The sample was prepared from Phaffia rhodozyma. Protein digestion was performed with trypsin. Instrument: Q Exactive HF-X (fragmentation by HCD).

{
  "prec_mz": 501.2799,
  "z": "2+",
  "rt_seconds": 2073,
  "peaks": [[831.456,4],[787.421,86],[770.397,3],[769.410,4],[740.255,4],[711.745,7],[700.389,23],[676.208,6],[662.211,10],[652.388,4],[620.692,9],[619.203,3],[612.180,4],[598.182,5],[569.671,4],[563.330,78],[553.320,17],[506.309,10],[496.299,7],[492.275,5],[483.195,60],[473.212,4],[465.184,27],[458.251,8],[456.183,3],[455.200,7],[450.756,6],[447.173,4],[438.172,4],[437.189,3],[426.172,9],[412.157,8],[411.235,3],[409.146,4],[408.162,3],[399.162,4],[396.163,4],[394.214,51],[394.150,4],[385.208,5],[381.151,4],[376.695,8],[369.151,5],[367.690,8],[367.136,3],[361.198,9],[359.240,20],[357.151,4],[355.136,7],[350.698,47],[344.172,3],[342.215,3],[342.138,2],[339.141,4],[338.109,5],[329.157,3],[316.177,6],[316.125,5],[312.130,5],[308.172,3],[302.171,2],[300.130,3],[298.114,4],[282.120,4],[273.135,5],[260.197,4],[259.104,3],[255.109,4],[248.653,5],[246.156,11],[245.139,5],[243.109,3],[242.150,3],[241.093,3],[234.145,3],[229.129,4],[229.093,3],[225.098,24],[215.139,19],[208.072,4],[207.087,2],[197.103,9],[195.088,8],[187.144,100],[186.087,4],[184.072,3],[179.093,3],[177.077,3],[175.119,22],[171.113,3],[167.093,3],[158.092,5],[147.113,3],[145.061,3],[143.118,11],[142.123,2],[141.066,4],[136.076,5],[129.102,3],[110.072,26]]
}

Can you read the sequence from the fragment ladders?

Since the precursor at m/z 501.2799 has charge 2+, its neutral mass is 1000.545 Da.

Reading from the C-terminal end, the y series starts at water plus a proton (19.018):
y1 175.119: +156.101 = R
y2 246.156: +71.037 = A
y3 359.240: +113.084 = L/I
y4 506.309: +147.069 = F
y5 563.330: +57.021 = G
y6 700.389: +137.059 = H
y7 787.421: +87.032 = S
Delta mass, final y ion to intact peptide (MH+): 214.13 = a gap that may be L/I + T (this step gives no order)

We read the b series from the N-terminus, starting from a proton (1.007):
b2 215.139: +214.132 = a gap that may be L/I + T (this step gives no order)
b3 302.171: +87.032 = S

These steps get as far as [gap 214.132]SHGFLAR, leaving the gaps open. L stands for leucine or isoleucine, which have the same mass.

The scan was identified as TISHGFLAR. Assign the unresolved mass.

The gap of 214.132 is TI, calculated 214.132.
Calculated mass 1000.545 Da; observed 1000.545 Da.

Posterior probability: 0.99
Peak identities: 175.119 = y1; 246.156 = y2; 359.240 = y3; 506.309 = y4; 563.330 = y5; 700.389 = y6; 350.698 = y6²⁺; 787.421 = y7; 394.214 = y7²⁺; 450.756 = y8²⁺; 215.139 = b2; 302.171 = b3; 158.092 = y1-NH3; 229.129 = y2-NH3; 342.215 = y3-NH3; 769.410 = y7-H2O; 770.397 = y7-NH3; 385.208 = y7-H2O²⁺; 187.144 = a2; 492.275 = precursor-H2O²⁺; 167.093 = int HG-CO; 195.088 = int HG; 197.103 = int SH-CO; 207.087 = int SH-H2O; 225.098 = int SH; 282.120 = int SHG; 110.072 = imm(H)